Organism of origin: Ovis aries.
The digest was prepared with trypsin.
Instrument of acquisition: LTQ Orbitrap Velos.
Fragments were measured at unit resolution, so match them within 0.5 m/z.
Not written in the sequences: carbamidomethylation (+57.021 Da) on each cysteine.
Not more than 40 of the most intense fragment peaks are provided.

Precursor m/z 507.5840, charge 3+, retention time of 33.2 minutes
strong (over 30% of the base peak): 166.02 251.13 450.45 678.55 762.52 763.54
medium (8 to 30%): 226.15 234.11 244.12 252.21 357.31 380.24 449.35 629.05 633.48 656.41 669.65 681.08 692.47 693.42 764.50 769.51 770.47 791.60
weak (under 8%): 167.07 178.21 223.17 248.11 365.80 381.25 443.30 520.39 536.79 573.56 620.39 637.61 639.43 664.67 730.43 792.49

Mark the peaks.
{"166.02": "y1", "449.35": "y4", "692.47": "y6", "791.60": "y7", "573.56": "y10^2", "637.61": "y11^2", "681.08": "y12^2", "248.11": "b2", "730.43": "b6", "365.80": "b6^2", "536.79": "b9^2", "629.05": "b11^2", "678.55": "b12^2", "669.65": "b12-H2O^2", "693.42": "y6 13C", "792.49": "y7 13C"}

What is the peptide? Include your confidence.
  CSKPPCVSRPSVF	0.99

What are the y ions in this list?
y1, y4, y6, y7, y10, y11 and y12.

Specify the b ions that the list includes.
b2, b6, b9, b11 and b12.

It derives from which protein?
Uncharacterized protein (A0AC11DIZ4), residues 404 to 416 (other genes whose proteins hold it: 4).